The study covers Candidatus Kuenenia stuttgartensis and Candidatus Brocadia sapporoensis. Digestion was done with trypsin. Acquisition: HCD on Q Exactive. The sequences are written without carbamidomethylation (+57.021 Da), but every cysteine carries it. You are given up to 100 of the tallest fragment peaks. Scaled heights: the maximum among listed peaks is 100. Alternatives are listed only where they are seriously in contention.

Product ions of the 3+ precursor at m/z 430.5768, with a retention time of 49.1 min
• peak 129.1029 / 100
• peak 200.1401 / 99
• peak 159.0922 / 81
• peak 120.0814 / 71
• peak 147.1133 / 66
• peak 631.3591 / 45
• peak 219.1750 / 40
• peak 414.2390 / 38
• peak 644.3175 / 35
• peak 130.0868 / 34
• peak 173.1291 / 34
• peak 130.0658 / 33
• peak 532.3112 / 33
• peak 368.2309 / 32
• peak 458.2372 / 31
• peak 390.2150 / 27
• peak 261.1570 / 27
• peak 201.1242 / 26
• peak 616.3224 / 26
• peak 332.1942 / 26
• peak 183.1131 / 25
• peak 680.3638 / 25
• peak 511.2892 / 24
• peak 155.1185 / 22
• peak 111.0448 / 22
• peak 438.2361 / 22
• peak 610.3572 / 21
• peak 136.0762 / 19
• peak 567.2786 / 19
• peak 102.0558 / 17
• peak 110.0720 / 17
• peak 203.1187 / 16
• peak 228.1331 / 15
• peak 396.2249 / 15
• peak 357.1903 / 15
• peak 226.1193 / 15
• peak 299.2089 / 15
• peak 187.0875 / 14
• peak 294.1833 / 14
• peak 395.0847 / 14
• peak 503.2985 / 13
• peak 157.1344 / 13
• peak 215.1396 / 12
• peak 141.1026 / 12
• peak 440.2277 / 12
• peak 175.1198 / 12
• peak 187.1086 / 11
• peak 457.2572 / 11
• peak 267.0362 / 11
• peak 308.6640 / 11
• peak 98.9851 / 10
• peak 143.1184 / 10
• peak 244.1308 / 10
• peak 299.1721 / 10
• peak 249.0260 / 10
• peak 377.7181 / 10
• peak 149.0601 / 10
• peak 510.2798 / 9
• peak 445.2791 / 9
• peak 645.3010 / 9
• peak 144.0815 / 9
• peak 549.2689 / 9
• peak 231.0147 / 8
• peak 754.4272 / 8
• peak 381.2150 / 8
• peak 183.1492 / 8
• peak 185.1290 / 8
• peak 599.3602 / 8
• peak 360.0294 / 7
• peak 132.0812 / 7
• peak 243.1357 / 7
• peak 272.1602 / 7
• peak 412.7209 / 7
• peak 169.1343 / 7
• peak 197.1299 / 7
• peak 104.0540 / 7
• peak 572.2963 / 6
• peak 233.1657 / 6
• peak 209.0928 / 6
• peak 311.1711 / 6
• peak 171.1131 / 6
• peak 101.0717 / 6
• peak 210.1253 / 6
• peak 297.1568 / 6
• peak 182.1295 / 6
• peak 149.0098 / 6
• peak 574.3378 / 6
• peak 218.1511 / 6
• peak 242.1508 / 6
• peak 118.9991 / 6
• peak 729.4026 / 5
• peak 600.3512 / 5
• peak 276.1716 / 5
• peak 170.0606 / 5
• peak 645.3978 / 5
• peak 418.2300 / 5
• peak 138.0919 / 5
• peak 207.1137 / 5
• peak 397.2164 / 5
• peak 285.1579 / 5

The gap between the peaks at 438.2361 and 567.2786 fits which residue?
A difference of 129.0425 is observed; it matches glutamate (E), residue mass 129.0426.

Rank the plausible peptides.
  KGIDPVLEGSFK: 99%

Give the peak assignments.
147.1133 y1+
294.1833 y2+
381.2150 y3+
438.2361 y4+
567.2786 y5+
680.3638 y6+
299.2089 b3+
414.2390 b4+
511.2892 b5+
610.3572 b6+
129.1029 y1-H2O+
130.0868 y1-NH3+
276.1716 y2-H2O+
549.2689 y5-H2O+
141.1026 b3-H2O++
396.2249 b4-H2O+
418.2300 b8-NH3++
102.0558 imm. E
120.0814 imm. F